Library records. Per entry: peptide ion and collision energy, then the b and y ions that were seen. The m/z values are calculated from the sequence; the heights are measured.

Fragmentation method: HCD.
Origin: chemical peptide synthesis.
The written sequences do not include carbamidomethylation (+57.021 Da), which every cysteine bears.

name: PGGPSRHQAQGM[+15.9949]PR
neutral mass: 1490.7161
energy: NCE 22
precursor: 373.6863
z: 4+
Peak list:
675.324 | 94 y6
604.287 | 344 y5
592.291 | 94 y10++
537.265 | 531 b11++
508.755 | 94 b10++
476.229 | 1000 y4
465.562 | 750 y13+++
446.555 | 62 y12+++
444.725 | 719 b9++
427.547 | 62 y11+++
419.207 | 125 y3
409.207 | 594 b8++
407.524 | 156 b12+++
358.513 | 500 b11+++
345.178 | 375 b7++
339.506 | 625 b10+++
302.647 | 62 y5++
296.819 | 531 b9+++
273.140 | 531 b8+++
272.172 | 1000 y2
238.618 | 62 y4++
175.119 | 94 y1

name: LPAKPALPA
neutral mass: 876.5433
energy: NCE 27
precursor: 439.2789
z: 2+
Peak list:
764.466 | 150 y8
691.450 | 590 b7
667.414 | 130 y7
596.377 | 30 y6
578.366 | 270 b6
468.282 | 30 y5
410.276 | 70 b4
394.755 | 30 b8++
382.737 | 830 y8++
346.229 | 20 b7++
300.192 | 10 y3
289.687 | 10 b6++
282.181 | 70 b3
211.144 | 60 b2
187.108 | 1000 y2

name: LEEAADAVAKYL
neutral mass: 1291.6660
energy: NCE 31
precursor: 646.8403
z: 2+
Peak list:
1179.589 | 50 y11
1161.579 | 50 b11
1050.547 | 270 y10
921.504 | 140 y9
870.420 | 50 b9
850.467 | 170 y8
799.383 | 80 b8
779.430 | 170 y7
700.315 | 60 b7
664.403 | 130 y6
629.278 | 90 b6
593.366 | 90 y5
581.293 | 10 b11++
514.251 | 60 b5
494.297 | 290 y4
443.214 | 140 b4
423.260 | 290 y3
372.177 | 300 b3
295.165 | 310 y2
243.134 | 1000 b2
132.102 | 120 y1

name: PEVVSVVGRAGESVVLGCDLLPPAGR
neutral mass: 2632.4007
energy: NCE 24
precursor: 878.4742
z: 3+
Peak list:
1578.885 | 30 b16
1465.801 | 60 b15
1366.733 | 40 b14
1268.681 | 30 y25++
1267.664 | 50 b13
1204.160 | 40 y24++
1180.632 | 30 b12
1168.614 | 90 y11
1154.626 | 50 y23++
1105.092 | 80 y22++
1069.070 | 160 b21++
1061.576 | 30 y21++
1055.530 | 260 y10
1012.528 | 200 b20++
1012.041 | 50 y20++
998.509 | 90 y9
994.568 | 20 b10
962.507 | 40 y19++
955.986 | 120 b19++
923.531 | 20 b9
898.472 | 10 b18++
838.478 | 60 y8
818.457 | 30 b17++
789.946 | 70 b16++
733.404 | 190 b15++
723.451 | 40 y7
710.408 | 30 b7
683.879 | 100 y13++
634.336 | 100 b13++
610.367 | 120 y6
590.820 | 20 b12++
584.811 | 20 y11++
512.271 | 20 b5
497.283 | 1000 y5
425.239 | 60 b4
400.230 | 40 y4
326.171 | 90 b3
249.145 | 60 y5++
232.140 | 60 y2
227.103 | 80 b2

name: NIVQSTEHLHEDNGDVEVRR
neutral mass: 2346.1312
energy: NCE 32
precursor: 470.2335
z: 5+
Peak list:
946.946 | 30 y16++
944.491 | 20 y8
903.430 | 60 y15++
852.906 | 70 y14++
788.385 | 200 y13++
719.855 | 460 y12++
663.313 | 900 y11++
658.399 | 60 y5
643.341 | 20 b6
631.633 | 850 y16+++
602.622 | 200 y15+++
596.943 | 30 b16+++
594.784 | 360 y10++
568.940 | 110 y14+++
542.293 | 80 b5
530.263 | 320 y9++
525.926 | 400 y13+++
480.239 | 100 y12+++
472.749 | 570 y8++
442.545 | 210 y11+++
430.288 | 100 y3
415.728 | 140 y7++
387.217 | 30 y6++
329.703 | 1000 y5++
228.134 | 400 b2
215.648 | 460 y3++
175.119 | 380 y1

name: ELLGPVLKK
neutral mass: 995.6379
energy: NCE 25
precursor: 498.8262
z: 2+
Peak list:
850.540 | 41 b8
754.519 | 918 y7
722.445 | 41 b7
641.434 | 1000 y6
609.361 | 20 b6
584.413 | 326 y5
434.305 | 163 y8++
413.239 | 41 b4
388.292 | 82 y3
377.763 | 428 y7++
356.218 | 82 b3
321.221 | 102 y6++
292.710 | 61 y5++
275.208 | 102 y2
243.134 | 673 b2
147.113 | 163 y1

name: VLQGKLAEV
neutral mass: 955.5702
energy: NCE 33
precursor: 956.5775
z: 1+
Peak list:
857.509 | 90 y8
839.499 | 300 b8
744.425 | 90 y7
710.456 | 480 b7
639.419 | 1000 b6
616.366 | 340 y6
559.345 | 220 y5
526.335 | 360 b5
398.240 | 330 b4
341.218 | 630 b3
213.160 | 300 b2

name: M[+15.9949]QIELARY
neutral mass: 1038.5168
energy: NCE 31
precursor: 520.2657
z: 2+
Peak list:
892.489 | 140 y7
764.430 | 950 y6
651.346 | 1000 y5
522.303 | 350 y4
518.228 | 30 b4
429.729 | 20 b7++
409.219 | 250 y3
389.185 | 190 b3
338.182 | 70 y2
276.101 | 340 b2
182.081 | 20 y1

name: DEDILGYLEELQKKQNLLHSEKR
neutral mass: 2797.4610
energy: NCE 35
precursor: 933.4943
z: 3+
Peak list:
1380.807 | 20 y11
1277.703 | 20 y21++
1252.712 | 60 y10
1220.190 | 10 y20++
1163.647 | 140 y19++
1124.617 | 70 y9
1107.105 | 240 y18++
1078.595 | 60 y17++
997.063 | 90 y16++
996.559 | 50 y8
940.521 | 60 y15++
882.516 | 30 y7
876.000 | 60 y14++
811.478 | 50 y13++
769.432 | 60 y6
754.936 | 20 y12++
690.907 | 40 y11++
656.347 | 110 y5
643.293 | 20 b6
626.860 | 20 y10++
586.272 | 20 b5
519.289 | 90 y4
473.188 | 150 b4
432.257 | 20 y3
360.104 | 1000 b3
303.214 | 120 y2
245.077 | 280 b2
175.119 | 150 y1

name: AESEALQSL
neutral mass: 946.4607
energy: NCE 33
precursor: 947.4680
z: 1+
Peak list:
816.373 | 20 b8
729.341 | 20 b7
601.283 | 130 b6
488.199 | 360 b5
460.277 | 20 y4
417.162 | 260 b4
347.193 | 90 y3
288.119 | 1000 b3
219.134 | 40 y2
201.087 | 380 b2
132.102 | 110 y1

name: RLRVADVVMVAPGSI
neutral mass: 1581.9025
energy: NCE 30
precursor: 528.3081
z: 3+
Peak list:
1040.603 | 10 b9
726.411 | 100 b14++
711.426 | 10 b6
682.895 | 150 b13++
605.858 | 1000 b11++
570.340 | 470 b10++
520.805 | 270 b9++
455.285 | 50 b8++
444.245 | 30 y5
405.751 | 20 b7++
373.208 | 310 y4
356.217 | 70 b6++
276.155 | 10 y3
219.134 | 90 y2
132.102 | 90 y1

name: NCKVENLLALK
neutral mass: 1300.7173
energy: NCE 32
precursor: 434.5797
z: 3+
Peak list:
899.556 | 120 y8
800.488 | 140 y7
631.287 | 110 b5
594.344 | 60 y10++
578.313 | 40 b10++
557.402 | 190 y5
514.329 | 80 y9++
502.244 | 80 b4
444.318 | 890 y4
403.176 | 30 b3
331.234 | 1000 y3
275.081 | 110 b2
260.197 | 550 y2
222.663 | 60 y4++
147.113 | 980 y1

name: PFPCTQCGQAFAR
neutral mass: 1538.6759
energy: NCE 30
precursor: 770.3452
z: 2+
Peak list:
1295.562 | 440 y11
1198.509 | 130 y10
1038.479 | 270 y9
937.431 | 120 y8
809.372 | 160 y7
721.819 | 140 y12++
649.342 | 100 y6
648.285 | 1000 y11++
599.758 | 50 y10++
464.262 | 30 y4
393.224 | 20 y3
246.156 | 20 y2
245.128 | 100 b2
175.119 | 60 y1

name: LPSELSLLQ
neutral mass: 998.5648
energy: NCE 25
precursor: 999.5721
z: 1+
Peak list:
886.488 | 100 y8
853.503 | 820 b8
789.435 | 30 y7
740.419 | 1000 b7
702.403 | 30 y6
627.335 | 460 b6
573.361 | 60 y5
540.303 | 330 b5
460.277 | 40 y4
427.219 | 470 b4
373.245 | 20 y3
260.160 | 50 y2
211.144 | 20 b2
147.076 | 30 y1